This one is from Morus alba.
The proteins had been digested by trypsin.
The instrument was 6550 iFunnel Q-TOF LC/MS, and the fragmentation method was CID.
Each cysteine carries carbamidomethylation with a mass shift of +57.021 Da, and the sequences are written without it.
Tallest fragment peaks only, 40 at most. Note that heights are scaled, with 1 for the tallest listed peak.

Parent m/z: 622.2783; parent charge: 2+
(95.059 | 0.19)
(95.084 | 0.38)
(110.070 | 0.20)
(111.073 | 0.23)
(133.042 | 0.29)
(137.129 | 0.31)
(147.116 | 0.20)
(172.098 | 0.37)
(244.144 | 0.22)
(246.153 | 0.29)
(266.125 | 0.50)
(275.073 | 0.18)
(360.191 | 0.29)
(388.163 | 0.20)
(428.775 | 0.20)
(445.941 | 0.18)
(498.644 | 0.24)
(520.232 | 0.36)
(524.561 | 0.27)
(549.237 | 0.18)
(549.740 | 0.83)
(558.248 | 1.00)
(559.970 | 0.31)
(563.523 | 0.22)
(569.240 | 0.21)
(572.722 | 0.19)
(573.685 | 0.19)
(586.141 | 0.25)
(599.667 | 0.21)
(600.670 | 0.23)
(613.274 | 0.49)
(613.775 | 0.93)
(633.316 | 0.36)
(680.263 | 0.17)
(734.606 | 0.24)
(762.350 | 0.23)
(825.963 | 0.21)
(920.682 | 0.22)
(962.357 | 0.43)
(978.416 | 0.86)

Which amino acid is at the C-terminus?
Arginine, written R.

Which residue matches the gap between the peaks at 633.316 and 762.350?
The two peaks differ by 129.034; this matches glutamate (E), residue mass 129.043.

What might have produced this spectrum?
1) AGHTDELCNAR, 0.99

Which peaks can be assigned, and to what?
110.070,Imm-H
133.042,Imm-C(cam)
246.153,y2
266.125,b3
388.163,internal LCN
520.232,y4
549.237,y9-H2O^2
549.740,y9-NH3^2
558.248,y9^2
613.274,precursor-H2O^2
613.775,precursor-NH3^2
633.316,y5
762.350,y6
978.416,y8